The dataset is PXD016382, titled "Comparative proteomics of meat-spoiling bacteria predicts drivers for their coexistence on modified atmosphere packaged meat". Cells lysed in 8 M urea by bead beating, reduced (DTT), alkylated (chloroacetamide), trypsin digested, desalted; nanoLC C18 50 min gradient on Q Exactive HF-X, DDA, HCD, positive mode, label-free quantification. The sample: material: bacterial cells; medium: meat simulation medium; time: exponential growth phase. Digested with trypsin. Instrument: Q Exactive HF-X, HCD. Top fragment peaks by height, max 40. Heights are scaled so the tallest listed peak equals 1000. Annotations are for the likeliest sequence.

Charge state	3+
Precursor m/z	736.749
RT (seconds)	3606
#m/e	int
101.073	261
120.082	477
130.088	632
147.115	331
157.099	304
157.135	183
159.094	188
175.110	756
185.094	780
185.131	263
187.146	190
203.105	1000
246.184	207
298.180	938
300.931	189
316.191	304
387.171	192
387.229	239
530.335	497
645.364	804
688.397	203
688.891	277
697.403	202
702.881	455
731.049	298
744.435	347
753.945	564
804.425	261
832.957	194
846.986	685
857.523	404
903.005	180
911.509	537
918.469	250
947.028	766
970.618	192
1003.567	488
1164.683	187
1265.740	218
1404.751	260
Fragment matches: [(147.115, "y1 +K"), (246.184, "y2 +V"), (530.335, "y5 +GVQ"), (645.364, "y6 +N(deam)"), (744.435, "y7 +V"), (857.523, "y8 +L"), (1164.683, "y11 +GHI"), (1265.740, "y12 +T"), (697.403, "y13²⁺ +Q"), (753.945, "y14²⁺ +L"), (846.986, "y15²⁺ +W"), (911.509, "y16²⁺ +E"), (947.028, "y17²⁺ +A"), (1003.567, "y18²⁺ +L"), (203.105, "b2 +TT"), (316.191, "b3 +L"), (387.229, "b4 +A"), (130.088, "y1-NH3"), (688.397, "y13-H2O²⁺"), (688.891, "y13-NH3²⁺"), (185.094, "b2-H2O"), (298.180, "b3-H2O"), (175.110, "a2"), (157.099, "int. GV"), (157.135, "int. LA-CO"), (185.131, "int. LA"), (387.171, "int. AEW"), (101.073, "Imm-Q"), (159.094, "Imm-W")]
First choice: TTLAEWLQTGHILVN(deam)GVQVK
Estimated probability: 99%
Molecular formula: C100H162N26O30
Theoretical neutral mass: 2207.1950 Da
Explained intensity: 81%
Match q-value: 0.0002
Observed mass: 2207.225 Da